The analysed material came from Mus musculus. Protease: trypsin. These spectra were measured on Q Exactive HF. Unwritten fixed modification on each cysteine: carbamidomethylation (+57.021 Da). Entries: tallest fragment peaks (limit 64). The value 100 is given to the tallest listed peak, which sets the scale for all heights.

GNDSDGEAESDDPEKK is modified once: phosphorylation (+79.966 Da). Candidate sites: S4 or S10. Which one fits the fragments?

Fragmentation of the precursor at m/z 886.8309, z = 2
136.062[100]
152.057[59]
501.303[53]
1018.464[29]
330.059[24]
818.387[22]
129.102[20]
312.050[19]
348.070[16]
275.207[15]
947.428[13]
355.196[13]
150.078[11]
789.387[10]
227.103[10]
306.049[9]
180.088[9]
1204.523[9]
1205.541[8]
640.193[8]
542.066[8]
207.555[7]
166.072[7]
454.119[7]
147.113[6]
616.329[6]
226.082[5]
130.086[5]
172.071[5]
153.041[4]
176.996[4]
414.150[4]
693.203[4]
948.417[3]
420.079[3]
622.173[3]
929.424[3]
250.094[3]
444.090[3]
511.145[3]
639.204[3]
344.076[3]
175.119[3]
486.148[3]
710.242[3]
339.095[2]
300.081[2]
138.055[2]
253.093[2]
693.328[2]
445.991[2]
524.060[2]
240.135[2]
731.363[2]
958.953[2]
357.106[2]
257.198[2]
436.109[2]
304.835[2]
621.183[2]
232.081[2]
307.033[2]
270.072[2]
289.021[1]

The modification must be on S4, not on S10, to fit y7 at 818.387, y8 at 947.428 and y9 at 1018.464. GNDS(ph)DGEAESDDPEKK, with S4 as the site.

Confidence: 0.99
Fragment annotation: {"y1 +K": 147.113, "y2 +K": 275.207, "y4 +PE": 501.303, "y5 +D": 616.329, "y6 +D": 731.363, "y7 +S": 818.387, "y8 +E": 947.428, "y9 +A": 1018.464, "y11 +GE": 1204.523, "b2 +GN": 172.071, "y1-H2O": 129.102, "y1-NH3": 130.086, "y2-H2O": 257.198, "y8-H2O": 929.424, "b3-NH3": 270.072, "PEK internal": 355.196}